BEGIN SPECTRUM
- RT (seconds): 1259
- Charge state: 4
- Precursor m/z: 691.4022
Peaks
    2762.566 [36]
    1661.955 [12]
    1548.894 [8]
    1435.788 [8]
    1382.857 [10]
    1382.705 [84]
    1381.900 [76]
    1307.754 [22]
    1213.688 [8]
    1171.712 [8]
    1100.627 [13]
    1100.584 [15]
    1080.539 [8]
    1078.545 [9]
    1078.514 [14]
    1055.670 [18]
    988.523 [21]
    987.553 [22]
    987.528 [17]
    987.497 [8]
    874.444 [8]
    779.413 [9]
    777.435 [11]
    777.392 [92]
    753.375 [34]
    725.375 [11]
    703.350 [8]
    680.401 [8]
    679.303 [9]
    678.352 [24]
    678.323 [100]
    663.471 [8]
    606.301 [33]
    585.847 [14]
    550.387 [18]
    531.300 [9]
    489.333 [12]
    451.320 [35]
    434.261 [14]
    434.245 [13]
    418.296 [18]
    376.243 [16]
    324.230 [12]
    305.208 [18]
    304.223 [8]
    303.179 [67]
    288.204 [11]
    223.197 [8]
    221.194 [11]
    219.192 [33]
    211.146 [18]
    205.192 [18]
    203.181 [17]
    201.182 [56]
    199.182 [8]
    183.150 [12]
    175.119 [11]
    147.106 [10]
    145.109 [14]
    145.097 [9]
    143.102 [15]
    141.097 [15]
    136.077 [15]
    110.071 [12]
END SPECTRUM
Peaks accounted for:
b3: 678.323
b4: 777.392
y1: 451.320
y6: 1307.754
y4: 1055.670
b6: 987.528
y5²⁺: 585.847
b1: 434.261
b7: 1100.627
PLI internal: 324.230
y9: 1661.955
immonium H: 110.071
b8: 1213.688
y7: 1435.788
y8: 1548.894
b5: 874.444
Top candidate: [+304.2054]-EEDVPLIIIQHN[+0.9840]DGK[+304.2054]K[+304.2054] as its M+1 isotope
Conf.: fairly confident, 90%
Molecular formula: C102[13C]21H205N30[15N]3O37; Theoretical neutral mass: 2760.5790 Da; Backbone bonds with an ion: 12 of 15; From protein: Protein disulfide-isomerase (Ahy_A07g033739, A0A445C9Y8); Position in protein: 325-340; Observed mass: 2761.580 Da (M+1 peak); Stretches of unproven order: E2-D3, D13-K15

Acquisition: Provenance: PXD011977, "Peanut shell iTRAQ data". In terms of species, the sample is from Arachis hypogaea. The sample was digested using trypsin. Tandem mass spectra were obtained on TripleTOF 5600.